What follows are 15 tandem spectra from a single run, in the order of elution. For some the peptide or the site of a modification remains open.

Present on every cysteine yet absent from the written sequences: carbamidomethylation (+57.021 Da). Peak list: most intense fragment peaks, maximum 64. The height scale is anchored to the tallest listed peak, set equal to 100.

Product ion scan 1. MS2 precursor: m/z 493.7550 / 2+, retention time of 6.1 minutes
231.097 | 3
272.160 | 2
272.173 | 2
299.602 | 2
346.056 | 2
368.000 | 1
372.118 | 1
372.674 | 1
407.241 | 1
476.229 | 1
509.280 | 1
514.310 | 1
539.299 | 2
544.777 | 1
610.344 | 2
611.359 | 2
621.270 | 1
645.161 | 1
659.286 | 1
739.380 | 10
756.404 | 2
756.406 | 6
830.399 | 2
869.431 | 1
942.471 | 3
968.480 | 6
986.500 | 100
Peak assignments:
mz,ion
272.173,y2 +PR
756.406,y6
231.097,b2 +TE
539.299,y4-NH3
610.344,y5-NH3
739.380,y6-NH3
986.500,precursor
Leading candidate: TEEAQRPR (0.90)
Source protein: Phosphohydrolase, MutT/nudix family (CCNA_01623, A0A0H3C727)
Residues: 2-9
Precursor neutral mass: 985.495 Da
Order taken from the database: T1-E2, E3-R6, P7-R8

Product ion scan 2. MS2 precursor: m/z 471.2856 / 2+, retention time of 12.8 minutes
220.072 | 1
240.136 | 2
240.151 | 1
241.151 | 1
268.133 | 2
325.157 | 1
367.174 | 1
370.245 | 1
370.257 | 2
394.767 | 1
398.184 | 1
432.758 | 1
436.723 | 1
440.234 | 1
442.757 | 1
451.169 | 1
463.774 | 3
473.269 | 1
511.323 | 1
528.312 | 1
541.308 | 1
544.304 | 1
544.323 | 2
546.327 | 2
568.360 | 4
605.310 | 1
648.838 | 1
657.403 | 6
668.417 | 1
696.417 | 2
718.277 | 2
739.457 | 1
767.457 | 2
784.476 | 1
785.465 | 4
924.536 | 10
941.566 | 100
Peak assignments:
mz,ion
544.323,y5
657.403,y6 +L
785.465,y7 +Q
568.360,b5
696.417,b6 +Q
767.457,b7 +A
370.257,a3
739.457,a7
941.566,precursor
Leading candidate: RQLLGQAR (0.90)
Source protein: 6,7-dimethyl-8-ribityllumazine synthase 2 (ribH2, Q9A8J4)
Residues: 147-154
Precursor neutral mass: 940.557 Da
Order taken from the database: L4-G5

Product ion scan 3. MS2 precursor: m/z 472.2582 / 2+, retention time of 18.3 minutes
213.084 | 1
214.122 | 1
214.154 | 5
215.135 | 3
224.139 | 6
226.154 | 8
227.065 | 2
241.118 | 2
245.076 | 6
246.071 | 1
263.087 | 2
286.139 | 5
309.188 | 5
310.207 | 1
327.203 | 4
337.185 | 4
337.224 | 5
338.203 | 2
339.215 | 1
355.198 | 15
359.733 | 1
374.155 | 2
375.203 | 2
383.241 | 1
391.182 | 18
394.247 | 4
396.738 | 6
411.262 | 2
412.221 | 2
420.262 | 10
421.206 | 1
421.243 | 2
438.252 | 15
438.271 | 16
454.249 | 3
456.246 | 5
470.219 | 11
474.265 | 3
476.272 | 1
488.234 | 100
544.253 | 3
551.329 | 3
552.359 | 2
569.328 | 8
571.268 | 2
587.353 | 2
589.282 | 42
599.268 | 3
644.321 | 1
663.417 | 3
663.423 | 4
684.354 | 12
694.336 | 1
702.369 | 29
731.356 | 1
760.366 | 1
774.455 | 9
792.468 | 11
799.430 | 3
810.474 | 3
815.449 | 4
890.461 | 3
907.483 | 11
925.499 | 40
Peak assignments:
mz,ion
263.087,y2 +ED
391.182,y3 +K
488.234,y4 +P
589.282,y5 +T
702.369,y6 +L
815.449,y7 +I
810.474,b7
245.076,y2-H2O
374.155,y3-NH3
571.268,y5-H2O
286.139,y5-H2O^2
684.354,y6-H2O
224.139,b2-H2O
337.224,b3-H2O
338.203,b3-NH3
438.271,b4-H2O
663.417,b6-H2O
792.468,b7-H2O
396.738,b7-H2O^2
214.154,a2
226.154,PK internal
327.203,TPK internal
337.185,PKE-H2O internal
355.198,PKE internal
456.246,TPKE internal
Leading candidate: QILTPKED (0.99)
Source protein: Large ribosomal subunit protein bL32 (rpmF, B8GW65)
Residues: 53-60
Precursor neutral mass: 942.502 Da
Order taken from the database: none

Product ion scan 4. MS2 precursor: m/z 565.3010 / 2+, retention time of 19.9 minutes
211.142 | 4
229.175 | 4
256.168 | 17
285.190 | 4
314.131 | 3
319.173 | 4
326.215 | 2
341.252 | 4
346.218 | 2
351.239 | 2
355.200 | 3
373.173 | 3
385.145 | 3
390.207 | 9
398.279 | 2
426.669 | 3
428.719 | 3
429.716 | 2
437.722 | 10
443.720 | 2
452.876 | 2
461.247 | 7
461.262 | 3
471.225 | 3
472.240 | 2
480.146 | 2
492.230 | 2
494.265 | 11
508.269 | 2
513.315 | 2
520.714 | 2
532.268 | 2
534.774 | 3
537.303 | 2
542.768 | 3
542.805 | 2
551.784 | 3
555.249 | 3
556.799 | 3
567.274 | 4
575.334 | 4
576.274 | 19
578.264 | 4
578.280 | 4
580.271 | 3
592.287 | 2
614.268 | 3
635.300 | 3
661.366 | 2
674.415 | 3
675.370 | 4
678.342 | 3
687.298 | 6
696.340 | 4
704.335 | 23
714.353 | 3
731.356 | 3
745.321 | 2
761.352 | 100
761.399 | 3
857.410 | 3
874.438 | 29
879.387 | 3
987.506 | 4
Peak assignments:
mz,ion
761.352,y7
874.438,y8 +L
437.722,y8^2
494.265,y9^2 +L
256.168,b3 +AAL
857.410,y8-NH3
428.719,y8-H2O^2
351.239,b4-H2O
Leading candidate: AALLEMDPAAK (0.90)
Source protein: Bifunctional uridylyltransferase/uridylyl-removing enzyme (glnD, A0A290MUP7)
Residues: 678-688
Precursor neutral mass: 1128.587 Da
Order taken from the database: E5-K11

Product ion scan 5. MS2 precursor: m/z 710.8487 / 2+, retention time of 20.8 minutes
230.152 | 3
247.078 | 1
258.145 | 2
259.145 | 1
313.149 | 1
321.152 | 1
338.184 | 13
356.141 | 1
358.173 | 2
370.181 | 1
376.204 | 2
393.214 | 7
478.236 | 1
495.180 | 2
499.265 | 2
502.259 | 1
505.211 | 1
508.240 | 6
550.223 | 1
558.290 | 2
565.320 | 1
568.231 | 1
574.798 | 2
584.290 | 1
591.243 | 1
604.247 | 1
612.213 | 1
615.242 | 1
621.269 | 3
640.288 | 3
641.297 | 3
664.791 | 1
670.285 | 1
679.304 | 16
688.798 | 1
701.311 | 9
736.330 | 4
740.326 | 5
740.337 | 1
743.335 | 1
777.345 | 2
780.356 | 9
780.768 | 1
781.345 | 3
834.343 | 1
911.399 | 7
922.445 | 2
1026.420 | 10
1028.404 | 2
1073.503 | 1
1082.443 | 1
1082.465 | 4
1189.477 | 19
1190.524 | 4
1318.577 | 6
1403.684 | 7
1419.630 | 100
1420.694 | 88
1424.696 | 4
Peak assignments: none made
Leading candidate: unassigned
Precursor neutral mass: 1419.683 Da
A peptide near this m/z would explain some peaks: TKYDMTPEDYR, charge 2, m/z 709.82; its peaks: b2 230.152, y2 338.184, b3 393.214, b4 508.240, y5 679.304, b6 740.326, y6 780.356, y8 1026.420, y9 1189.477

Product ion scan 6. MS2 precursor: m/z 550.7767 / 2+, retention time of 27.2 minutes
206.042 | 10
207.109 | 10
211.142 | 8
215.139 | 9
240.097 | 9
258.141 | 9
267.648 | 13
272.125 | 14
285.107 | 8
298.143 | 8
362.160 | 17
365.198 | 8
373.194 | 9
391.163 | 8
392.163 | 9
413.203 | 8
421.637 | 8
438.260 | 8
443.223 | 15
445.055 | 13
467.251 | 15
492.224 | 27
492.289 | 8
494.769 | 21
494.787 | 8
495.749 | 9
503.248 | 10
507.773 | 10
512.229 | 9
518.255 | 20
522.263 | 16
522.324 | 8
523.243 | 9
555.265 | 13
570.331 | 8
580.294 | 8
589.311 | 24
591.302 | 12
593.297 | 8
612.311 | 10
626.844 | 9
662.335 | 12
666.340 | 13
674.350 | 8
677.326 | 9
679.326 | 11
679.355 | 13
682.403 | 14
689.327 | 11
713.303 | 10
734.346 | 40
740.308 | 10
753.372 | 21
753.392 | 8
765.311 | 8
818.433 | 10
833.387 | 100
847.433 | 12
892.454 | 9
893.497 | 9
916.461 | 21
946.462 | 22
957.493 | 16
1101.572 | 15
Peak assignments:
mz,ion
589.311,y5
833.387,y7 +DE
946.462,y8 +I
522.263,y9^2 +P
512.229,b5
593.297,b6-H2O
Leading candidate: GPIDEVVEDK (0.90)
Source protein: HesB protein family (CCNA_01934, A0A0H3C942)
Residues: 67-76
Precursor neutral mass: 1099.539 Da
Order taken from the database: D4-E5, V6-K10

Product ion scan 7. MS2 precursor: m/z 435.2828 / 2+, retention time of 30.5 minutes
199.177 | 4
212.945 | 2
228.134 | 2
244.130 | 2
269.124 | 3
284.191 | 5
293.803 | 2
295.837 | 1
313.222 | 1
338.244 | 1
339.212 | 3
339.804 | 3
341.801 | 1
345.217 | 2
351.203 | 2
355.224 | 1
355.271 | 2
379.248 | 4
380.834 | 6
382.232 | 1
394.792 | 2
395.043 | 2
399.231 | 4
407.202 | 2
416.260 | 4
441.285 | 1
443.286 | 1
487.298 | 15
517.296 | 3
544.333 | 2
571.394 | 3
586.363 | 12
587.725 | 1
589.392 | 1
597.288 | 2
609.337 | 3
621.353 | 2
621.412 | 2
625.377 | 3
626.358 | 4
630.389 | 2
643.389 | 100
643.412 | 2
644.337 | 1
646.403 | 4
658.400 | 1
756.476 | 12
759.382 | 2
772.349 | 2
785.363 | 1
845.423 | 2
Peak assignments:
mz,ion
416.260,y3 +LQR
487.298,y4 +A
586.363,y5 +V
643.389,y6 +G
756.476,y7 +I
399.231,y3-NH3
626.358,y6-NH3
199.177,a2
228.134,GVA internal
Leading candidate: LIGVALQR (0.99)
Source protein: TetR family transcriptional regulator (CCNA_00769, A0A0H3C4K4)
Residues: 150-157
Precursor neutral mass: 868.551 Da
Order taken from the database: L6-R8

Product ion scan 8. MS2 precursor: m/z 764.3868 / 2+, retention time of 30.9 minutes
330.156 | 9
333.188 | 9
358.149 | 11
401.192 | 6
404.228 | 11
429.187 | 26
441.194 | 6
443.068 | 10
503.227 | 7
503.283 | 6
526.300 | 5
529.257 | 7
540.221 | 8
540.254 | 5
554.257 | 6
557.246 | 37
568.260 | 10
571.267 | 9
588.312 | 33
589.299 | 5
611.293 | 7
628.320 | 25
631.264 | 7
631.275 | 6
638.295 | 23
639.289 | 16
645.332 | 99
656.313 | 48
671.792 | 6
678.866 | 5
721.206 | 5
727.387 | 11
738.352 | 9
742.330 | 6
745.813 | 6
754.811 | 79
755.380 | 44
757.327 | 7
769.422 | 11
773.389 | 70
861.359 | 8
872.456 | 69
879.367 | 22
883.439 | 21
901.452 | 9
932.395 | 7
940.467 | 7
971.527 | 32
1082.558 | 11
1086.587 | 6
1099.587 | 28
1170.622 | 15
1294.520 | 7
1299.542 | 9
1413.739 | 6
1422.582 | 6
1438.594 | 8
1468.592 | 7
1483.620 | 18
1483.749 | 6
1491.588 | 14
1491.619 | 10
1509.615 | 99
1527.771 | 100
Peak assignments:
mz,ion
333.188,y3 +GTR
404.228,y4 +A
588.312,y6 +PS
645.332,y7 +G
773.389,y8 +Q
872.456,y9 +V
971.527,y10 +V
1099.587,y11 +Q
1170.622,y12 +A
678.866,y13^2 +W
1413.739,y14 +G
358.149,b4
429.187,b5 +A
557.246,b6 +Q
656.313,b7 +V
755.380,b8 +V
883.439,b9 +Q
940.467,b10 +G
1082.558,y11-NH3
540.221,b6-NH3
638.295,b7-H2O
639.289,b7-NH3
738.352,b8-NH3
330.156,a4
401.192,a5
628.320,a7
727.387,a8
1527.771,precursor
Leading candidate: GGGWAQVVQGPSAGTR (0.99)
Source protein: RND family efflux transporter, MFP subunit (CCNA_03300, A0A0H3CC02)
Residues: 331-346
Precursor neutral mass: 1526.759 Da
Order taken from the database: P11-S12, G14-R16

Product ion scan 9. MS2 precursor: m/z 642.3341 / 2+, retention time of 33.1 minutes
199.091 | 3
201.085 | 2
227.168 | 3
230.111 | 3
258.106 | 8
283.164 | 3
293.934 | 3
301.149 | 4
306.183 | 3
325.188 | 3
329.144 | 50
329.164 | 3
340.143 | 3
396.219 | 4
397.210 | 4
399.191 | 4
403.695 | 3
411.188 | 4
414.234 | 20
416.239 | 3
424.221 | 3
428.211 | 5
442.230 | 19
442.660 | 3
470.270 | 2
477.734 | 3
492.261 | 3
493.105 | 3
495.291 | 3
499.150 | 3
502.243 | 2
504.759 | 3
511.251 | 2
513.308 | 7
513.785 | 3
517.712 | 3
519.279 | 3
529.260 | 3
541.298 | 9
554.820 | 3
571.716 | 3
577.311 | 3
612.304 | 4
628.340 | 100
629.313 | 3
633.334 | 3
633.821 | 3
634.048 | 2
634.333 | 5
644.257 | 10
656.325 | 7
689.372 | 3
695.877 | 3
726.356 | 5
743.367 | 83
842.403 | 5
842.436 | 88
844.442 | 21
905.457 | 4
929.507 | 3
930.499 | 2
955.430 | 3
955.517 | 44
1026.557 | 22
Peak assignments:
mz,ion
628.340,y5
743.367,y6 +D
842.436,y7 +V
955.517,y8 +I
1026.557,y9 +A
513.785,y9^2
258.106,b3 +AGE
329.144,b4 +A
442.230,b5 +I
541.298,b6 +V
656.325,b7 +D
424.221,b5-H2O
230.111,a3
301.149,a4
414.234,a5
633.334,precursor-H2O^2
633.821,precursor-NH3^2
201.085,EA internal
Leading candidate: AGEAIVDPLQDR (0.90)
Source protein: D-mannonate oxidoreductase (CCNA_01554, A0A0H3C9R1)
Residues: 423-434
Precursor neutral mass: 1282.654 Da
Order taken from the database: A1-E3, P8-R12

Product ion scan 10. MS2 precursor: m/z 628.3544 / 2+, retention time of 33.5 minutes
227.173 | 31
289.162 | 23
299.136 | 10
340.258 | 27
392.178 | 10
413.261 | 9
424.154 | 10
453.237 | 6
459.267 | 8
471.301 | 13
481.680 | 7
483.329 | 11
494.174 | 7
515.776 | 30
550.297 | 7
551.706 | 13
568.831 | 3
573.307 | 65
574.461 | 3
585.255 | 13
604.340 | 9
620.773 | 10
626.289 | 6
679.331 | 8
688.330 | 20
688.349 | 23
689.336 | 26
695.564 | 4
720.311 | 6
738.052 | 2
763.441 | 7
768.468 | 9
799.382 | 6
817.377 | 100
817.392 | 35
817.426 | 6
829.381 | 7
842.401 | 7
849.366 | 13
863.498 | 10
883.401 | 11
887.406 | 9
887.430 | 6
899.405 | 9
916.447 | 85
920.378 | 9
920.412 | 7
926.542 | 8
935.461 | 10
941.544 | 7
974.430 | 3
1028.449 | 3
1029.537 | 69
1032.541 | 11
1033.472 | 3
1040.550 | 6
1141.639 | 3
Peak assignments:
mz,ion
289.162,y2 +NR
459.267,y4 +AV
573.307,y5 +N
688.330,y6 +D
817.377,y7 +E
916.447,y8 +V
1029.537,y9 +L
227.173,b2 +LL
340.258,b3 +L
Leading candidate: LLLVEDNAVNR (0.99)
Source protein: histidine kinase (CCNA_02587, A0A0H3CAX2)
Residues: 482-492
Precursor neutral mass: 1254.694 Da
Order taken from the database: A8-V9, N10-R11

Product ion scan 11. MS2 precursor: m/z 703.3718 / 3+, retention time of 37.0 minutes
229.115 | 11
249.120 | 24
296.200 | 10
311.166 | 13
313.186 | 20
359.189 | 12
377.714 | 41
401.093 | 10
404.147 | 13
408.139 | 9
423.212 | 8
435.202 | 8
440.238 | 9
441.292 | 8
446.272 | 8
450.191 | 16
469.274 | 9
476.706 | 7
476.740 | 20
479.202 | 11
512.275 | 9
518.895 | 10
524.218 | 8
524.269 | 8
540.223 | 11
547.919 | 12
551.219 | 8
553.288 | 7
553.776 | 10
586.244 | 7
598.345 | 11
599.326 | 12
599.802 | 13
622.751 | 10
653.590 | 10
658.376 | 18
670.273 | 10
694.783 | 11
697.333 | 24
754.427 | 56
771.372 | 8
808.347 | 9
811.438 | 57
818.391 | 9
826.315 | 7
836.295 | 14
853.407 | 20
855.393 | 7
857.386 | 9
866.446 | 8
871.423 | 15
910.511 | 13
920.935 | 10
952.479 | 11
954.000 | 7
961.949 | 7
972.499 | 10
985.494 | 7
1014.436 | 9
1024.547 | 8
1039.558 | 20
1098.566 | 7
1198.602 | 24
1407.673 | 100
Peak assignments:
mz,ion
446.272,y4
754.427,y8
377.714,y8^2
811.438,y9 +G
910.511,y10 +V
1039.558,y11 +E
313.186,b3 +LAQ
469.274,b5 +VG
871.423,b9
1198.602,b12 +VVE
853.407,b9-H2O
952.479,b10-H2O
Leading candidate: LAQVGEGDTVVEVGPGPGGLTR (0.90)
Source protein: Ribosomal RNA small subunit methyltransferase A (rsmA, Q9A7N5)
Residues: 23-44
Precursor neutral mass: 2107.094 Da
Order taken from the database: L1-Q3, V4-G5, E6-T9, P15-G18, G19-R22

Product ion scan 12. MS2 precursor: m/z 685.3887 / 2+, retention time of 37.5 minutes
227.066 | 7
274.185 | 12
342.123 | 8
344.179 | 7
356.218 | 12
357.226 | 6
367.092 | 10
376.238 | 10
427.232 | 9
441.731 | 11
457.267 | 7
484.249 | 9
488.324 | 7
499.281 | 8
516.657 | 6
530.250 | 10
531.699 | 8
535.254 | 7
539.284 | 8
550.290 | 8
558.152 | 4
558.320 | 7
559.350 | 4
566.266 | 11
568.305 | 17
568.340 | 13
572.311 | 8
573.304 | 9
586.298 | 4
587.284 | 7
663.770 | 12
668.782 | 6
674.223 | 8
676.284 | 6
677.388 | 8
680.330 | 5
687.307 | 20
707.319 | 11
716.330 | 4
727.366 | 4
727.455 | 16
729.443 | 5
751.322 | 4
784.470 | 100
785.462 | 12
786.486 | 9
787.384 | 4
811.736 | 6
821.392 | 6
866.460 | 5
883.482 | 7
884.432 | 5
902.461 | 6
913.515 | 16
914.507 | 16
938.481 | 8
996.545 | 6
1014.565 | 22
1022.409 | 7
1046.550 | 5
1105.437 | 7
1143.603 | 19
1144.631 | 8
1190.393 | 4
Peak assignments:
mz,ion
488.324,y4
559.350,y5 +A
727.455,y7 +PA
784.470,y8 +G
913.515,y9 +E
1014.565,y10 +T
1143.603,y11 +E
572.311,y11^2
356.218,b3 +ILE
457.267,b4 +T
357.226,y3-H2O
996.545,y10-H2O
568.305,b5-H2O
Leading candidate: ILETEGPAALSLR (0.99)
Source protein: TetR-family transcriptional regulator (CCNA_02287, A0A0H3CA16)
Residues: 27-39
Precursor neutral mass: 1368.763 Da
Order taken from the database: P7-A8, L10-R13

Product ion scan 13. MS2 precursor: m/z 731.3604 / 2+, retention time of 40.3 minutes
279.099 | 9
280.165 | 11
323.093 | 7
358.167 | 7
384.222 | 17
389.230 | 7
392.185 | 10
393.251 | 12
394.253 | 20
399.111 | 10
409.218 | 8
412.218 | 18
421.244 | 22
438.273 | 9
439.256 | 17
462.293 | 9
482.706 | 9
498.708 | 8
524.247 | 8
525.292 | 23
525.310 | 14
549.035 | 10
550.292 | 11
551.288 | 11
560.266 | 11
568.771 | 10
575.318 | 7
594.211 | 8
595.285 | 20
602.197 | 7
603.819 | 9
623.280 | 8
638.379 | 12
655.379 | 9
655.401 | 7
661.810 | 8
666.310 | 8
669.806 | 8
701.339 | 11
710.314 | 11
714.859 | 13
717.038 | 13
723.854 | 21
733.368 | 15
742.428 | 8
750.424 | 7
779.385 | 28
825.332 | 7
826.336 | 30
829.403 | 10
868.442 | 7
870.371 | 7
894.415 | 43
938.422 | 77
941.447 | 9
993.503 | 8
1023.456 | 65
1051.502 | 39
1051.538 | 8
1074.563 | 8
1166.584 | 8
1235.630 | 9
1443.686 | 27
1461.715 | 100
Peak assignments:
mz,ion
779.385,y6
894.415,y7 +D
1023.456,y8 +E
568.771,y9^2 +L
439.256,b4
560.266,y9-NH3^2
421.244,b4-H2O
550.292,b5-H2O
Leading candidate: EPVLEDGM[Oxidation]LTWR (0.90)
Source protein: Phosphogluconate dehydratase (edd, A0A0H3CB86)
Residues: 386-397
Precursor neutral mass: 1460.706 Da
Order taken from the database: E1-V3, G7-R12
Another precursor seems to contribute: SPNIILDDADFSR, charge 2, m/z 731.86; its peaks: y3 409.218, b4 412.218, y4 524.247, y5 595.285, y6 710.314, y7 825.332, b8 868.442, y8 938.422, y9 1051.502

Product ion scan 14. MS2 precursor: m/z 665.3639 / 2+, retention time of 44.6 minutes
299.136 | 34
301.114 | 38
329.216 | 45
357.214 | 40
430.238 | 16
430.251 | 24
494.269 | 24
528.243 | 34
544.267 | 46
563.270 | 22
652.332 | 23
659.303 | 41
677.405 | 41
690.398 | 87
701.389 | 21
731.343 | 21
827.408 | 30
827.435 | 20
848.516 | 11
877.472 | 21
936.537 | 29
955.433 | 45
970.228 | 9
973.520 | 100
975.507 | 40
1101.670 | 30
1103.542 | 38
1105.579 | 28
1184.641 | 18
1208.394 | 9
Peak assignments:
mz,ion
430.251,y3 +PWK
690.398,y5 +LF
973.520,y8 +PGE
357.214,b3 +KID
494.269,b5-NH3
329.216,a3
Leading candidate: KIDPGELFPWK (0.90)
Source protein: N-acetylmuramoyl-L-alanine amidase (CCNA_02650, A0A0H3CAA9)
Residues: 141-151
Precursor neutral mass: 1328.713 Da
Order taken from the database: K1-D3, P4-E6, L7-F8, P9-K11

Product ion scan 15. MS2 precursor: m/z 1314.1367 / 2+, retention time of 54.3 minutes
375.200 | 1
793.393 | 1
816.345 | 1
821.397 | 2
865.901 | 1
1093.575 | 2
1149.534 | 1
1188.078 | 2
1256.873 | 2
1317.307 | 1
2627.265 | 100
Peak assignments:
mz,ion
375.200,y3 +EAR
1149.534,y10
2627.265,precursor
Leading candidate: VASGEPLPLEQDEITLDGWAMEAR (0.60)
Precursor neutral mass: 2626.259 Da

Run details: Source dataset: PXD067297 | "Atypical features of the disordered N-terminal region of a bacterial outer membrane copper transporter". The analysed material came from Caulobacter vibrioides NA1000. Digestion was done with trypsin. Spectra from timsTOF Pro.